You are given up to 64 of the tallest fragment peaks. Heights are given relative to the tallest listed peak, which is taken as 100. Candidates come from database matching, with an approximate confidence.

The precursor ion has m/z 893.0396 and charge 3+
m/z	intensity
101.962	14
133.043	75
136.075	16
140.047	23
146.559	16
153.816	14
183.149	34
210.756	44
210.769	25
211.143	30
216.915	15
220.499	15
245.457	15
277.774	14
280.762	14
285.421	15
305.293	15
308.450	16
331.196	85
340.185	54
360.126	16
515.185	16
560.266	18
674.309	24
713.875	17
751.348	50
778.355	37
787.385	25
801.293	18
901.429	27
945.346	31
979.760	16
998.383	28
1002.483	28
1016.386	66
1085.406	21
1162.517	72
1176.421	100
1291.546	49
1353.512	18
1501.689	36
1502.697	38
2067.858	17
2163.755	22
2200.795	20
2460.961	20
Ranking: {"GMVHSEC(cam)GSAC(cam)PLEC(cam)TNLNNDPSK": "firm"}
PTMs: carbamidomethylation on C7, carbamidomethylation on C11 and carbamidomethylation on C15; Precursor error: -2.5 ppm; Explained intensity: 64%; Backbone bonds with an ion: 12 of 23; Protein match: Mucin-5AC-like (LOC116293413, A0A6P8HLS4); Precursor neutral mass: 2676.097 Da
Ions assigned: [(133.043, "imm. C(cam)"), (183.149, "int(PL-CO)"), (211.143, "int(PL)"), (331.196, "y3"), (340.185, "int(PLE)"), (560.266, "y5"), (674.309, "y6"), (751.348, "y13++"), (787.385, "y7"), (801.293, "b7"), (901.429, "y8"), (945.346, "b9"), (998.383, "b10-H2O"), (1002.483, "y9"), (1016.386, "b10"), (1162.517, "y10"), (1176.421, "b11"), (1291.546, "y11"), (1501.689, "y13"), (1502.697, "y13 M+1")]

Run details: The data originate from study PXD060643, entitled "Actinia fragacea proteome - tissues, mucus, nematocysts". The sample comes from Actinia fragacea. Peptides were produced with trypsin as the protease. Run on Q Exactive HF.